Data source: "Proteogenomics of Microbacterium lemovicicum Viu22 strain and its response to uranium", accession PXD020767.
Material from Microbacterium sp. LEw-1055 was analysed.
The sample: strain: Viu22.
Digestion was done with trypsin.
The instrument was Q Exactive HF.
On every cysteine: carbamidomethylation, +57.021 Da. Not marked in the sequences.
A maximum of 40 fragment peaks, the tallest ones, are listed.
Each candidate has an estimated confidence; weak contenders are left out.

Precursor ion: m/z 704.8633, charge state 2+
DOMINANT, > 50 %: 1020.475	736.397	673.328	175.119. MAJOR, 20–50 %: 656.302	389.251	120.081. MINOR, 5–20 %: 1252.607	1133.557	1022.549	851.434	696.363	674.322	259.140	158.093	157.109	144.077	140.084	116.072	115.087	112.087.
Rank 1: RGSSVADFAEITR (99%)
Chemical formula: C59H97N19O21; Backbone bonds with an ion: 6 of 12; Precursor neutral mass: 1407.712 Da
Explained peaks:
Imm-R-NH3 112.087
Imm-F 120.081
y1-H2O 157.109
y1-NH3 158.093
y1 175.119
y2-NH3 259.140
y3 389.251
b7-NH3 656.302
b7 673.328
y6 736.397
y7 851.434
b10 1020.475
b11 1133.557
y12 1252.607